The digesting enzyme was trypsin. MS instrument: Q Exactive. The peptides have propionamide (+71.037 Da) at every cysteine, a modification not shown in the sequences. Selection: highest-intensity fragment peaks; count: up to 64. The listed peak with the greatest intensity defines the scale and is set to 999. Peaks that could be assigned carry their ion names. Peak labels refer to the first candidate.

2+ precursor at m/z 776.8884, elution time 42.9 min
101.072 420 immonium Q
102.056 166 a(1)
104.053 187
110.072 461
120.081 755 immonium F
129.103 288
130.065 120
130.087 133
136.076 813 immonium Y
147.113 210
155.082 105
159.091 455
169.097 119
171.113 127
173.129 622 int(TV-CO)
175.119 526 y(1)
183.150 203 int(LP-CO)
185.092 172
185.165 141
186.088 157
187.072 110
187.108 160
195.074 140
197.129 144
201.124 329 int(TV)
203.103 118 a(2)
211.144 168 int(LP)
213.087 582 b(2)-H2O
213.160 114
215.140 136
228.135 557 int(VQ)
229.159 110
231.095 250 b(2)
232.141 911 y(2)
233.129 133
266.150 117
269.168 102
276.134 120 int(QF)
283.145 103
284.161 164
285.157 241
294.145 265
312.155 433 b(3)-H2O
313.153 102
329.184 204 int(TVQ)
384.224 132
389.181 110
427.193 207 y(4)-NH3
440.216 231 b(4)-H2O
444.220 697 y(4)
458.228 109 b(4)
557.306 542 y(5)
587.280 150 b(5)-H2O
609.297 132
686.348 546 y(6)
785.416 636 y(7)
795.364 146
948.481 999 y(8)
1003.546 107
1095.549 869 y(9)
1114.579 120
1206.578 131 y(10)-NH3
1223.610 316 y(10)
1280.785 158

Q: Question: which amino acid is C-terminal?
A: Arginine, R.

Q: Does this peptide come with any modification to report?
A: Yes. To report: deamidation on N11.

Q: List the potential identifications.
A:
1. ETVQFYVELPN(+0.98)GR [secure, 98%]

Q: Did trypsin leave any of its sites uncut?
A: Count: 0.

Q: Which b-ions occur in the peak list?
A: b2 and b4.

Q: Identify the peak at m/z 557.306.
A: The peak at m/z 557.306 is y(5): the last 5 residues (LPNGR), charge 1+.